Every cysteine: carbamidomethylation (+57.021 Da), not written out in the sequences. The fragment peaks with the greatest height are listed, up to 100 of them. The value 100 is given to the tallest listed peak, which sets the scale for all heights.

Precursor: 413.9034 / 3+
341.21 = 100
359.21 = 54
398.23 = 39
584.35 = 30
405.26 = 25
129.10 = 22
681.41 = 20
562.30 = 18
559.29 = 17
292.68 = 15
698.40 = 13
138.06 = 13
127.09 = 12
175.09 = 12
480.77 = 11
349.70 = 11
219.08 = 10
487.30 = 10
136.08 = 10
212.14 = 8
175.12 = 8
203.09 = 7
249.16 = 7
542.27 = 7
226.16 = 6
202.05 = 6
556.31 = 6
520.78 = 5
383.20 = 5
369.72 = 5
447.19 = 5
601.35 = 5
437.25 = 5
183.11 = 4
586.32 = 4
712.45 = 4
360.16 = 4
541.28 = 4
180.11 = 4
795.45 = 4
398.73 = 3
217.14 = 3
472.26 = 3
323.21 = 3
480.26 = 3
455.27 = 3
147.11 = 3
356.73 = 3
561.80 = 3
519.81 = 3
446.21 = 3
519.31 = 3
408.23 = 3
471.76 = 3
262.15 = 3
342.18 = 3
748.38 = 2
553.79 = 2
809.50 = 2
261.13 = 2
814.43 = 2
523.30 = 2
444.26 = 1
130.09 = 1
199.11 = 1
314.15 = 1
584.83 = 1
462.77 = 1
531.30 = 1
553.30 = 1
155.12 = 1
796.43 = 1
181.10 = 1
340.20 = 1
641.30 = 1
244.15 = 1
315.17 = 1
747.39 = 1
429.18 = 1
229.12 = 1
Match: KAMLDPPKPSR [0.99]
Mods: none
Chemical formula: C54H94N16O15S
Calculated monoisotopic mass: 1238.6805 Da
Precursor error: +6.3 ppm
Bond coverage: 10 of 10
Species: Homo sapiens
Precursor neutral mass: 1238.688 Da
Peaks accounted for:
341.21  y6(2+)
359.21  y3
584.35  y5
681.41  y6
559.29  b5
292.68  y5(2+)
175.09  internal AM-CO
480.77  b9-H2O(2+)
487.30  y4
175.12  y1
203.09  internal AM
542.27  b5-NH3
226.16  internal PK
556.31  y10(2+)
520.78  y9(2+)
183.11  b2-NH3
360.16  internal MLD
541.28  b5-H2O
180.11  y3(2+)
398.73  y7(2+)
323.21  internal PPK
455.27  y8(2+)
408.23  precursor-NH3(3+)
262.15  y2
342.18  y3-NH3
444.26  b4
314.15  b3-NH3
531.30  a5
796.43  y7
244.15  y4(2+)
229.12  internal LD

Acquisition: The origin of the sample is Homo sapiens. Fragmentation type: HCD.